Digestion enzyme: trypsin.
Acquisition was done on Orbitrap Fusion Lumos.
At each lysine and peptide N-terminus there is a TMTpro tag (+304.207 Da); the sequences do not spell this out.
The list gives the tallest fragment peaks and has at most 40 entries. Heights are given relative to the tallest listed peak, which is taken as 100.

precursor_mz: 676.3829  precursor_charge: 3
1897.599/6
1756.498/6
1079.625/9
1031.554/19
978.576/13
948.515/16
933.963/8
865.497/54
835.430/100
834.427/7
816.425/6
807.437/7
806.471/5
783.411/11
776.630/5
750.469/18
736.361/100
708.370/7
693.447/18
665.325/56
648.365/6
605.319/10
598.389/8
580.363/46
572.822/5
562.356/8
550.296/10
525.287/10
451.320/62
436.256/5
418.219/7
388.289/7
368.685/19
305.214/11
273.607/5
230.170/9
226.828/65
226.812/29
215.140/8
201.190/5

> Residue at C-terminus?
K, lysine.

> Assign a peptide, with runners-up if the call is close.
MNDAVITLN[+0.9840]GLEK (confidence 0.99)

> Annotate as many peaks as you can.
215.140: int. IT; 305.214: whole tag; 436.256: b_1; 451.320: y_1; 550.296: b_2; 562.356: y_2-H2O; 580.363: y_2; 665.325: b_3; 693.447: y_3; 708.370: a_4; 736.361: b_4; 750.469: y_4; 807.437: a_5; 835.430: b_5; 865.497: y_5; 948.515: b_6; 978.576: y_6; 1031.554: b_7-H2O; 1079.625: y_7

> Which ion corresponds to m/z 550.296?
The signal at m/z 550.296 corresponds to b_2, namely the first 2 residues (MN), charge 1+.

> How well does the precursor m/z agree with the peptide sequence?
The computed m/z is 676.3828; the error is therefore +0.1 ppm.